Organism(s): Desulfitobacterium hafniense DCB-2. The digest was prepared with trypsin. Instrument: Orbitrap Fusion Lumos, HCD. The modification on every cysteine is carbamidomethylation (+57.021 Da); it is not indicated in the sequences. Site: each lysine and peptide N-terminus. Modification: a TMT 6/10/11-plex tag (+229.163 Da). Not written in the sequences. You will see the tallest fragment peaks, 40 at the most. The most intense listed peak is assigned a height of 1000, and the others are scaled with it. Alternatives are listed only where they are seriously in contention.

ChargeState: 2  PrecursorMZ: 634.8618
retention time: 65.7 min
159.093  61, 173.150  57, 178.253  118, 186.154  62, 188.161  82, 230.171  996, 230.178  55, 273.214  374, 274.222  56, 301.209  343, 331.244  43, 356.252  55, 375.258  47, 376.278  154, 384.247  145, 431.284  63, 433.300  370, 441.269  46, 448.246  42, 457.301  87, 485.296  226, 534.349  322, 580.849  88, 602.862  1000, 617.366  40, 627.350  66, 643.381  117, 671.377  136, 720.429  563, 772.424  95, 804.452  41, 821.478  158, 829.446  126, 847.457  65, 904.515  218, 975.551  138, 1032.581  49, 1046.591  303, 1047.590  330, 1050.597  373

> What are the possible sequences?
AM(+15.99)TWTGK - 99%

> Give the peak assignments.
m/z 602.862: p-CH4SO(2+)
m/z 230.171: cleaved tag
m/z 720.429: y4
m/z 273.214: a1
m/z 433.300: y2
m/z 301.209: b1
m/z 534.349: y3
m/z 485.296: b3-CH4SO
m/z 904.515: y6-CH4SO
m/z 821.478: y5
m/z 376.278: y1
m/z 384.247: b2-CH4SO
m/z 671.377: b4-CH4SO
m/z 829.446: b6-CH4SO
m/z 772.424: b5-CH4SO
m/z 159.093: imm W
m/z 448.246: b2
m/z 804.452: y5-NH3

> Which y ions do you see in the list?
y1, y2, y3, y4 and y5.

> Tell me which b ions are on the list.
b1 and b2.

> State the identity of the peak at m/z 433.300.
Identity of m/z 433.300: y2 - the last 2 residues (GK), charge 1+.